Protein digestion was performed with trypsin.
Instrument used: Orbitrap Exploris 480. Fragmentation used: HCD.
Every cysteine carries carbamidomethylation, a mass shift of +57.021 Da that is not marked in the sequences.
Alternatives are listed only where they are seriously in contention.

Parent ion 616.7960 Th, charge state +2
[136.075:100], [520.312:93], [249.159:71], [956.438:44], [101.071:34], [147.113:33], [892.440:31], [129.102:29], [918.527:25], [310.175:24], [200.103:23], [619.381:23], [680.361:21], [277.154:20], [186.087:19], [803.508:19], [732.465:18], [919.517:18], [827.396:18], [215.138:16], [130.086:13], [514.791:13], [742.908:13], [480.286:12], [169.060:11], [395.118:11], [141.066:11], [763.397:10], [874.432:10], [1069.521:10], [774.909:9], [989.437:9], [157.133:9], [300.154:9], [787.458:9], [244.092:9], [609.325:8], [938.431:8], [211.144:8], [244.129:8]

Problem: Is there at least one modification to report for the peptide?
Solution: Yes. To be listed: oxidation on M4.

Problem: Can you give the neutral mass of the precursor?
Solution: Multiplying (m/z − 1.00728) by 2 gives a neutral mass of 1231.577 Da.

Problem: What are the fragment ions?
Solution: y1 +K (147.11) | y4 +GYI (480.29) | y5 +E (609.33) | y6 +A (680.36) | y7 +M[Oxidation] (827.40) | y8 +E (956.44) | y9 +L (1069.52) | b2 +YL (277.15) | y1-H2O (129.10) | y1-NH3 (130.09) | y7-CH4SO (763.40) | y8-CH4SO (892.44) | y8-H2O (938.43) | a2 (249.16) | immonium Y (136.08)

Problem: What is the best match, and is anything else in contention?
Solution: YLEM[Oxidation]AEGYIK 98%
Probable second peptide in the scan: ANQDALVPIYK (2+, m/z 616.33): b2 (186.09) | y2 (310.18) | y4 (520.31) | y5 (619.38) | y6 (732.47) | y8 (918.53)